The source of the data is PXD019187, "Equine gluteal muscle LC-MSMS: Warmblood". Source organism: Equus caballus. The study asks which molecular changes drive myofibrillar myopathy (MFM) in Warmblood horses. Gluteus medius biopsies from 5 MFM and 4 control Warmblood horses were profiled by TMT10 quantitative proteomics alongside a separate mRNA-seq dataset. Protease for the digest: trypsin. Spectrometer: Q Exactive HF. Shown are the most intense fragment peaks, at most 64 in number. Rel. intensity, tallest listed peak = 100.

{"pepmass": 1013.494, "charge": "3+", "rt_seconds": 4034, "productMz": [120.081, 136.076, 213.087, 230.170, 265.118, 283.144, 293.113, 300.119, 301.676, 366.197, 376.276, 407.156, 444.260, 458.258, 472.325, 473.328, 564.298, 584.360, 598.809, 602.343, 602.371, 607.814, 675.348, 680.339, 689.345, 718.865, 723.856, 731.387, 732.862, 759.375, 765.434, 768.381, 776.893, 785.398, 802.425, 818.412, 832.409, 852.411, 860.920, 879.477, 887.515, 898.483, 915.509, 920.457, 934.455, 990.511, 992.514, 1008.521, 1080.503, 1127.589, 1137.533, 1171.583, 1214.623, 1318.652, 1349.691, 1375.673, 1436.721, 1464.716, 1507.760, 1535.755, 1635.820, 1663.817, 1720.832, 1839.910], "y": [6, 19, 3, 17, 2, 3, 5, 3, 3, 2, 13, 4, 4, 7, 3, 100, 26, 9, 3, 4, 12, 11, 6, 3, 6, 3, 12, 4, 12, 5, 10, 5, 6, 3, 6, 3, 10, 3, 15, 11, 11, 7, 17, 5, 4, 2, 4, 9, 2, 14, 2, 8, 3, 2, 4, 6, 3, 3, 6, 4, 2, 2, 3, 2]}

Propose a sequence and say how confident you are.
[TMT6plex]-TRDEALPDSYSAQGFYENYEPK[TMT6plex] [very strong, 99%]

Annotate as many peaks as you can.
  120.08 imm F
  136.08 imm Y
  213.09 internal-PD
  230.17 intact tag
  265.12 internal-YE-CO
  293.11 internal-YE
  300.12 internal-PDS
  301.68 b3 2+
  366.20 b4 2+
  376.28 y1
  407.16 internal-YEN
  458.26 b6 2+
  473.33 y2
  564.30 b8 2+
  584.36 y3-H2O
  598.81 b9-H2O 2+
  602.34 b3
  602.37 y3
  607.81 b9 2+
  680.34 b10-H2O 2+
  689.35 b10 2+
  723.86 b11-H2O 2+
  731.39 b4
  732.86 b11 2+
  759.38 b12-H2O 2+
  765.43 y4
  768.38 b12 2+
  785.40 b5-NH3
  802.43 b5
  832.41 b13 2+
  852.41 b14-NH3 2+
  860.92 b14 2+
  879.48 y5
  887.52 a6
  898.48 b6-NH3
  915.51 b6
  934.46 b15 2+
  990.51 y6-H2O
  1008.52 y6
  1080.50 b17 2+
  1127.59 b8
  1137.53 b18 2+
  1171.58 y7
  1214.62 b9
  1318.65 y8
  1375.67 y9
  1436.72 a11
  1464.72 b11
  1507.76 a12
  1535.76 b12
  1635.82 a13
  1663.82 b13
  1720.83 b14

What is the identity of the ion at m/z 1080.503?
At m/z 1080.503: b17 2+, corresponding to the first 17 residues (TRDEALPDSYSAQGFYE), charge 2+.